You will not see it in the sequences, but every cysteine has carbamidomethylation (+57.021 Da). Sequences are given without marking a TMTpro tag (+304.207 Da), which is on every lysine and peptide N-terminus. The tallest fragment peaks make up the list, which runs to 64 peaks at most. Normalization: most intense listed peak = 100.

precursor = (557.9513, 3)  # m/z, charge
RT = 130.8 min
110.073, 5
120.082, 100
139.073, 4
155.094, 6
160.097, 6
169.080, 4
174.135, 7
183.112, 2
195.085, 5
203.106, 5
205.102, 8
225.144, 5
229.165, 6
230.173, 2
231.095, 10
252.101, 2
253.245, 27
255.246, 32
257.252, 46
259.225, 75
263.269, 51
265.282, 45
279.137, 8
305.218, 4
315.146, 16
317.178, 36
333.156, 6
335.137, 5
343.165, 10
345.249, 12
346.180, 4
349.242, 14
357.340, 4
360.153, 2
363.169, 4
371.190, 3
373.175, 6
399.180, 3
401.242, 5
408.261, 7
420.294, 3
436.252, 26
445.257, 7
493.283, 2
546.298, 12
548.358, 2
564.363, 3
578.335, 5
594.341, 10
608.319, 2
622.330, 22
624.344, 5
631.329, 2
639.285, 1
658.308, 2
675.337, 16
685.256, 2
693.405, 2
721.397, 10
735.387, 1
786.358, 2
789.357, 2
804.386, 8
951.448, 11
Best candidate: MWVFEETVNGR
Estimated confidence: firm, 99%
Modified residues: only the fixed ones; Elemental formula: C69[13C]7H115N17[15N]2O21S; Intensity explained: 30%; Cleavages seen: 7 of 10; Precursor neutral mass: 1670.832 Da; Order taken from the database: T7-V8, N9-R11
Peak assignments:
- y3, 346.180
- y5, 546.298
- y6, 675.337
- y7, 804.386
- y8, 951.448
- b1, 436.252
- b2, 622.330
- b3, 721.397
- y6-17, 658.308
- a1, 408.261
- a2, 594.341
- a3, 693.405
- immonium F, 120.082

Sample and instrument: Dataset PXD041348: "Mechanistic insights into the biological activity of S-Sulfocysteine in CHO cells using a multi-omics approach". Sampled organism(s): Cricetulus griseus. Sample details: run type: fraction series; strain: CHO-K1 GS; material: cells; extract: tryptic peptides, high pH reversed-phase fraction; fraction: fraction 3. Enzymatic digestion was performed using trypsin. Tandem mass spectra were obtained on timsTOF Pro.